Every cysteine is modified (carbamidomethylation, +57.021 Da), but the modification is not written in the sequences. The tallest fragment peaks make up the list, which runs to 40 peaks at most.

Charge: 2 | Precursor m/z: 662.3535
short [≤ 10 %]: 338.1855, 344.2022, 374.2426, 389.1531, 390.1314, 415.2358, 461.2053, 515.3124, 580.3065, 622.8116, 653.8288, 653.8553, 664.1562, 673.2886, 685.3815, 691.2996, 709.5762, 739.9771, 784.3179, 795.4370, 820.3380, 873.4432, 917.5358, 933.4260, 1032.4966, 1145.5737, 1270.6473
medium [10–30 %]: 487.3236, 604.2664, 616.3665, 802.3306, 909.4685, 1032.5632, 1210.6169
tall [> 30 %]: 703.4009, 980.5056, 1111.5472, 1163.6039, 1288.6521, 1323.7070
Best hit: LVMADK[hydroxyisobutyryl]ELYR
Match probability: 0.90
Lower-ranked matches: none close
Chemical formula: C59H98N14O18S | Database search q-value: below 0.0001 | From protein: Negative elongation factor B (Nelfb, Q8C4Y3) | Residues: 130-139 | Organism: Mus musculus | Residues whose order the peaks leave open: D5-K6, Y9-R10
Matched peaks: 1111.5472 (y8), 1323.7070 (p), 980.5056 (y7), 909.4685 (y6), 1210.6169 (y9), 344.2022 (b3), 653.8288 (p-NH3²⁺), 338.1855 (y2), 415.2358 (b4), 580.3065 (y4), 873.4432 (b7)

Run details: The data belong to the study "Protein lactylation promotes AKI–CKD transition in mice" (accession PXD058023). Sample from Mus musculus. Recorded for this sample: material: kidney. For digestion, trypsin was used. For these measurements the instrument was timsTOF Pro. Charge deconvolution was applied to those fragments whose charge was readable.